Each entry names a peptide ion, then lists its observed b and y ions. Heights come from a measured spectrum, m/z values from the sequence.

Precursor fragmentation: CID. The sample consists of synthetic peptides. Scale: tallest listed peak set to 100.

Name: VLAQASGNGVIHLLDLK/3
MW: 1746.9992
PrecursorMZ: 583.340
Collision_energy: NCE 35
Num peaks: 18
213.160 9 b2
260.197 14 y2
284.197 3 b3
412.255 3 b4
426.271 1 y7++
483.293 5 b5
561.338 1 y10++
570.325 2 b6
574.315 1 b12++
589.848 3 y11++
633.364 22 y12++
668.883 19 y13++
732.912 20 y14++
738.451 2 y6
744.912 26 b15++
768.431 100 y15++
824.973 5 y16++
851.535 2 y7

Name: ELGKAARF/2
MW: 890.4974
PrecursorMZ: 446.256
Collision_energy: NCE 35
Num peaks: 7
325.193 57 y6++
363.716 57 b7++
381.735 71 y7++
393.224 29 y3
428.250 29 b4
464.262 100 y4
649.378 57 y6

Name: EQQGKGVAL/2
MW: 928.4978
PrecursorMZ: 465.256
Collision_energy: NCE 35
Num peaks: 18
132.102 8 y1
203.139 75 y2
244.166 8 y5++
258.108 8 b2
302.207 7 y3
314.656 7 b6++
336.706 39 y7++
359.229 33 y4
386.167 20 b3
399.709 100 b8++
400.735 56 y8++
443.188 34 b4
487.324 7 y5
544.345 61 y6
571.283 5 b5
672.404 26 y7
727.373 39 b7
798.410 31 b8

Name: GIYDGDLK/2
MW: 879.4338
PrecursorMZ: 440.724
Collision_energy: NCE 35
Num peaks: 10
171.113 18 b2
260.197 4 y2
334.176 5 b3
355.671 10 y6++
412.213 2 y7++
432.245 7 y4
547.272 10 y5
621.251 4 b6
710.336 100 y6
734.336 1 b7

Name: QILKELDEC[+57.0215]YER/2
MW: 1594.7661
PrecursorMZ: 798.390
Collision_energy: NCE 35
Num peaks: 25
242.150 5 b2
304.162 2 y2
355.234 8 b3
363.231 3 b6++
467.225 5 y3
483.329 5 b4
492.708 2 y7++
557.229 5 y8++
612.372 7 b5
621.277 13 y9++
627.255 13 y4
677.819 42 y10++
711.334 7 b11++
725.456 7 b6
734.361 48 y11++
756.298 100 y5
840.483 37 b7
871.325 25 y6
969.525 7 b8
984.409 32 y7
1113.452 50 y8
1241.547 18 y9
1292.619 2 b10
1354.631 13 y10
1421.662 5 b11